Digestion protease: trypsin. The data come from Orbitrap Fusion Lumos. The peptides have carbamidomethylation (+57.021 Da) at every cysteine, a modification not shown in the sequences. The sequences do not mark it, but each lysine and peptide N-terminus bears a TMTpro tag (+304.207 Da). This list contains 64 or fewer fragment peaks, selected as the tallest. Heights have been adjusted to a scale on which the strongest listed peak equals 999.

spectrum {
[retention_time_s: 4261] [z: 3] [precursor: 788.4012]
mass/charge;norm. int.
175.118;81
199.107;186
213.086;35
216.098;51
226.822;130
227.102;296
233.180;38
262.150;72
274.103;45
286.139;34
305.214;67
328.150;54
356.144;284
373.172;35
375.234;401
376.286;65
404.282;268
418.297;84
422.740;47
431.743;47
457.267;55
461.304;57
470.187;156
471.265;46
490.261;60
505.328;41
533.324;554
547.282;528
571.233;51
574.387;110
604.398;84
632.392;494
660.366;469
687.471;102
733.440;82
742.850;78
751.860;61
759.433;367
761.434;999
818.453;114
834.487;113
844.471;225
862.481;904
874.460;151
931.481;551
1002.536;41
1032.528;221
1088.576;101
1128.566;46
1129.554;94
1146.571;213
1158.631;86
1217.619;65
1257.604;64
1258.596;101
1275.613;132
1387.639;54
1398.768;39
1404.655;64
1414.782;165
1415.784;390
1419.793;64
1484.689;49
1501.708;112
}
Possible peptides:
- VEVETPEENTGDVIGDLSR (0.99)
Modifications: only the fixed ones | Calculated monoisotopic mass: 2362.1825 Da | Backbone bonds with an ion: 18 of 18 | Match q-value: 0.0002 | Residues whose order the peaks leave open: none
Peak assignments: y1 (175.118), internal-TP (199.107), internal-NT (216.098), internal-PE (227.102), y2 (262.150), internal-TGD (274.103), internal-IGD (286.139), tag ion (305.214), internal-ETP (328.150), internal-PEE (356.144), internal-TGDV (373.172), y3 (375.234), a1 (376.286), b1 (404.282), internal-PEEN (470.187), y4 (490.261), a2 (505.328), b2 (533.324), y5 (547.282), internal-PEENT (571.233), a3 (604.398), b3 (632.392), y6 (660.366), a4 (733.440), y14-NH3++ (742.850), y7 (759.433), b4 (761.434), a5 (834.487), b5-H2O (844.471), b5 (862.481), y8 (874.460), y9 (931.481), y10 (1032.528), b7 (1088.576), y11-H2O (1128.566), y11-NH3 (1129.554), y11 (1146.571), b8 (1217.619), y12-H2O (1257.604), y12-NH3 (1258.596), y12 (1275.613), y13-NH3 (1387.639), y13 (1404.655), y14-NH3 (1484.689), y14 (1501.708)